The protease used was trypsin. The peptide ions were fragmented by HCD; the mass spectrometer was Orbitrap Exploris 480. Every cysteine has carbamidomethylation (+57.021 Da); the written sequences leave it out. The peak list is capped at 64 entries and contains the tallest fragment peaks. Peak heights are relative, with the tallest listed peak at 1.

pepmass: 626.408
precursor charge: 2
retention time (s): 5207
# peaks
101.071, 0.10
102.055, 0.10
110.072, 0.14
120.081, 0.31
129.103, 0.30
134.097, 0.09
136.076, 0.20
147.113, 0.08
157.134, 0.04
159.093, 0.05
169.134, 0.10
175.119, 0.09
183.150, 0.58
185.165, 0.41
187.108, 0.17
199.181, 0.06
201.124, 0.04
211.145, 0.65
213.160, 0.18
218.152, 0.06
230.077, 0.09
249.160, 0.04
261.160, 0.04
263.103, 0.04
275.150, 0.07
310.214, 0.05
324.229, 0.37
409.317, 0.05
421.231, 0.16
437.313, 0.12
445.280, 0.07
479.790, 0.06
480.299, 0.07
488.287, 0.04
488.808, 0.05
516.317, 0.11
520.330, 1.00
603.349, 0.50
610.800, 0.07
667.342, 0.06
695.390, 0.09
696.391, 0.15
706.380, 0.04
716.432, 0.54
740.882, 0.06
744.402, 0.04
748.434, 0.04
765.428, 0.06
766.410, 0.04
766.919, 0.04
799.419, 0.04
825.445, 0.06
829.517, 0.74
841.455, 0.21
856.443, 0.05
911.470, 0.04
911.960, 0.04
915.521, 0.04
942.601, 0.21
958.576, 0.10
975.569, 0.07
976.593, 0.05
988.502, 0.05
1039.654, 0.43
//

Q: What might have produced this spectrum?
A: LVPLLISAGAVAK
P(correct): 99%
Other contenders: n/a

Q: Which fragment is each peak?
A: 129.103 = y1-H2O | 147.113 = y1 | 183.150 = int PL-CO | 185.165 = a2 | 201.124 = y2-NH3 | 211.145 = int PL | 213.160 = b2 | 218.152 = y2 | 310.214 = b3 | 324.229 = int PLL | 437.313 = int PLLI | 445.280 = y5 | 516.317 = y6 | 520.330 = y11^2 | 603.349 = y7 | 716.432 = y8 | 829.517 = y9 | 942.601 = y10 | 1039.654 = y11

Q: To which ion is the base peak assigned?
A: m/z: 520.330 | Ion: y11^2 | Description: the last 11 residues (PLLISAGAVAK), charge 2+

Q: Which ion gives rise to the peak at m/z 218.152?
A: The signal at m/z 218.152 is annotated y2: the last 2 residues (AK), charge 1+.

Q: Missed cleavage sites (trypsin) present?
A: It has none.

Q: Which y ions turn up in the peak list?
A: y1, y2, y5, y6, y7, y8, y9, y10 and y11.